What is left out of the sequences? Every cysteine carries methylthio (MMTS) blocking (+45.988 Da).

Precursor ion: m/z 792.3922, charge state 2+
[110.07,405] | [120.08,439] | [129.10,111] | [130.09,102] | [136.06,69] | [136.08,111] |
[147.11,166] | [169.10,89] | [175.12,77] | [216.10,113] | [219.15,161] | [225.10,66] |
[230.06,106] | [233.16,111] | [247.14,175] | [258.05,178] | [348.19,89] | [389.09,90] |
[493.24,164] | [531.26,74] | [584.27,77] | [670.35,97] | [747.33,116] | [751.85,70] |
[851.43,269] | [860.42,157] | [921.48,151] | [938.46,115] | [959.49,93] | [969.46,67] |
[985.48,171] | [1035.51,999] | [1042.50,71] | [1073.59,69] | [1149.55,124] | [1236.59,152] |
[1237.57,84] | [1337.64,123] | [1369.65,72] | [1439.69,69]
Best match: VFTSNPSPAVLCFR
Reliability: very strong, 99%
Other possibilities: nothing close
Elemental formula: C71H110N18O19S2; Calculated monoisotopic mass: 1582.7636 Da; Bond coverage: 8 of 13; Observed mass: 1582.770 Da; Order not fixed by the main ion series: V1-F2, P8-V10, L11-F13
Fragment ions: y1 = 175.12, y4 = 584.27, y7 = 851.43, y8 = 938.46, y9 = 1035.51, y10 = 1149.55, y11 = 1236.59, y12 = 1337.64, b2 = 247.14, b3 = 348.19, b5-H2O = 531.26, a2 = 219.15, int PA = 169.10, Imm-F = 120.08

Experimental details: The sample was sourced from Rattus norvegicus. Enzymatic digestion was performed using trypsin. Instrument: Orbitrap Exploris 480; fragmentation: HCD.